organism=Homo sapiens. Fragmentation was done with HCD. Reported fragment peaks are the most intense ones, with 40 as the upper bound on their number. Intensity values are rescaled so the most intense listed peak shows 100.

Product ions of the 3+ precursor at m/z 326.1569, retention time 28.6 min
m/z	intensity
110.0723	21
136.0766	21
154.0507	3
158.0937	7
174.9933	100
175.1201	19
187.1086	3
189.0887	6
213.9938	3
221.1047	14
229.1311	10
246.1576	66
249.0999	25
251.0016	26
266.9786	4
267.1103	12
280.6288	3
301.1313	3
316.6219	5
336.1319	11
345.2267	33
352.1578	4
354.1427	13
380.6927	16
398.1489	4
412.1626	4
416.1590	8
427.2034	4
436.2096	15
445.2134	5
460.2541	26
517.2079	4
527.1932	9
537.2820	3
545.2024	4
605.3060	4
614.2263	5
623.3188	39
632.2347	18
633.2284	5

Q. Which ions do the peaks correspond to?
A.
246.1576  y2
623.3188  y5
345.2267  y3
460.2541  y4
249.0999  internal EH-H2O
136.0766  imm Y
110.0723  imm H
175.1201  y1
632.2347  b5
380.6927  y6^2+
436.2096  y7-H2O^2+
354.1427  b3
267.1103  internal EH
336.1319  b3-H2O
229.1311  y2-NH3
416.1590  internal HYD
158.0937  y1-NH3
189.0887  a2
614.2263  b5-H2O
316.6219  b5^2+
445.2134  y7^2+
517.2079  b4
605.3060  y5-H2O
545.2024  internal EHYD
301.1313  internal HY

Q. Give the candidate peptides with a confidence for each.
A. SEHYDVAR (high)